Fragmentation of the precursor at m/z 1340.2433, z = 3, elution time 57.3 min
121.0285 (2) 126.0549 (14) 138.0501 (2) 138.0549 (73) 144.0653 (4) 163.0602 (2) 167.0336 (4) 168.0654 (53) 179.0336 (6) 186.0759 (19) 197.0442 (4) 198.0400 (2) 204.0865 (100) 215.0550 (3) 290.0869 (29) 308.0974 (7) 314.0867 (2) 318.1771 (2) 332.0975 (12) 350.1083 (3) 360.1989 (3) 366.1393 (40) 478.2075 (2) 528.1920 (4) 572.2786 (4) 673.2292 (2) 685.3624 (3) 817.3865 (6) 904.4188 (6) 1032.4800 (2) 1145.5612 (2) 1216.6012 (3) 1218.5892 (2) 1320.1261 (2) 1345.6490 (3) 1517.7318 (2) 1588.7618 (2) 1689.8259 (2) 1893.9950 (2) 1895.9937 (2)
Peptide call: SLGEVNFTATAEALQSPELC[Carbamidomethyl]GNK, glycosylated (about 1582 Da of glycan, composition uncertain), taking the precursor as the M+1 isotope peak
Confidence: 90%
Precursor neutral mass: 4017.708 Da
Assigned peaks: oxonium HexNAc fragment at 138.0549; oxonium HexNAc fragment at 144.0653; oxonium HexNAc-2H2O at 168.0654; oxonium HexNAc-H2O at 186.0759; oxonium HexNAc at 204.0865; y3 at 318.1771; oxonium HexHexNAc at 366.1393; y4 at 478.2075; oxonium Hex2HexNAc at 528.1920; y7 at 817.3865; y8 at 904.4188; y9 at 1032.4800; y10 at 1145.5612; y11 at 1216.6012; Y0²⁺ at 1218.5892; Y1²⁺ at 1320.1261; y12 at 1345.6490; y14 at 1517.7318; y15 at 1588.7618

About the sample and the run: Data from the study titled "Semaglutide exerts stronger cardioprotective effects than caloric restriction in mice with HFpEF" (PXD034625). Organism: Mus musculus. Conditions of this sample: material: blood plasma. enzyme=trypsin. Fragmented using HCD.